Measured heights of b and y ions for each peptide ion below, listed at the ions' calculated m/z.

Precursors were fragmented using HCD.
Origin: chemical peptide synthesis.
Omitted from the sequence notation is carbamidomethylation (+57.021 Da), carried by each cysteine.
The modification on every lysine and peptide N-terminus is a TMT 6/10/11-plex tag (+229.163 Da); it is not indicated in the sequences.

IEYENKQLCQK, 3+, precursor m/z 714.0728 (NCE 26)
343.254|57(b1)  376.276|35(y1)  472.297|41(b2)  504.334|24(y2)  618.355|31(b6++)  631.886|37(y6++)  664.365|53(y3)  682.385|86(b7++)  688.908|64(y7++)  738.927|80(b8++)
753.429|23(y8++)  764.403|37(b4)  777.449|41(y4)  818.942|33(b9++)  834.961|50(y9++)  882.971|21(b10++)  899.482|100(y10++)  905.508|28(y5)

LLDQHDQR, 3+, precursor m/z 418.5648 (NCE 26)
175.119|9(y1)  278.135|25(y4++)  303.178|76(y2)  342.165|20(y5++)  343.254|11(b1)  418.204|27(y3)  456.220|2(y7++)  456.338|11(b2)  476.258|42(b6++)  540.288|3(b7++)
555.263|19(y4)  571.365|100(b3)  683.322|2(y5)  699.424|29(b4)  798.349|2(y6)

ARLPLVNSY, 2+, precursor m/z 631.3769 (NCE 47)
182.081|100(y1)  269.113|47(y2)  301.207|37(b1)  334.226|79(b4++)  390.768|68(b5++)  457.308|89(b2)  497.324|21(b7++)  570.393|16(b3)  667.445|32(b4)  692.361|11(y6)
780.529|89(b5)  879.598|11(b6)  993.641|11(b7)

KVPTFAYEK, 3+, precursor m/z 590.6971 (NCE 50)
294.218|100(b1++)  343.752|51(b2++)  376.276|62(y1)  392.278|7(b3++)  442.802|37(b4++)  505.318|36(y2)  516.336|13(b5++)  551.855|4(b6++)  587.428|80(b1)  668.382|25(y3)
686.497|20(b2)  739.419|16(y4)  884.597|5(b4)  886.487|6(y5)  987.535|3(y6)  1031.665|3(b5)  1084.588|6(y7)

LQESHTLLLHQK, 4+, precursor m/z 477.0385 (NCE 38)
321.200|47(y3++)  343.254|42(b1)  376.276|89(y1)  377.742|6(y4++)  412.727|34(b5++)  463.251|82(b6++)  471.313|35(b2)  490.826|5(y6++)  504.334|100(y2)  519.793|41(b7++)
541.350|13(y7++)  576.335|27(b8++)  600.355|49(b3)  641.393|29(y3)  687.387|44(b4)  754.477|10(y4)

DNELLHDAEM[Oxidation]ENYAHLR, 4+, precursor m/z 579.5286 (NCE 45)
175.119|53(y1)  213.135|11(y3++)  248.653|2(y4++)  288.203|26(y2)  345.197|21(b1)  425.262|34(y3)  459.240|30(b2)  476.258|10(b6++)  496.299|35(y4)  533.772|72(b7++)
569.291|24(b8++)  588.283|100(b3)  625.285|3(y10++)  633.812|19(b9++)  659.362|17(y5)  701.367|81(b4)  773.405|11(y6)  814.451|72(b5)  902.448|5(y7)  951.510|4(b6)
1066.537|4(b7)

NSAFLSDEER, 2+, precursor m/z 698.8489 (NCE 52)
175.119|100(y1)  304.162|42(y2)  344.213|44(b1)  431.245|71(b2)  433.204|20(y3)  448.211|2(y7++)  502.282|71(b3)  548.231|2(y4)  635.263|2(y5)  649.351|28(b4)
748.347|2(y6)  762.435|3(b5)  964.494|1(b7)

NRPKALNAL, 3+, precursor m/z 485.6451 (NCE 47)
132.102|100(y1)  203.139|41(y2)  250.661|18(b2++)  344.213|69(b1)  477.816|49(b4++)  500.314|26(b2)  513.335|21(b5++)  569.877|18(b6++)  597.367|59(b3)  626.898|23(b7++)
955.614|10(y7)

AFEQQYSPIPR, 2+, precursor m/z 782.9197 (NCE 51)
175.119|57(y1)  272.172|43(y2)  301.207|100(b1)  385.256|2(y3)  448.276|82(b2)  482.309|12(y4)  569.341|4(y5)  577.318|94(b3)  705.377|47(b4)  732.404|2(y6)
833.435|21(b5)  988.521|1(y8)  996.499|2(b6)

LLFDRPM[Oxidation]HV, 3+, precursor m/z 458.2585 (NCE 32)
118.086|58(y1)  255.145|42(y2)  328.171|15(y5++)  343.254|42(b1)  402.181|6(y3)  437.771|73(b5++)  456.338|64(b2)  486.297|21(b6++)  499.233|6(y4)  515.761|3(y8++)
559.815|100(b7++)  603.407|9(b3)  628.345|61(b8++)  718.434|27(b4)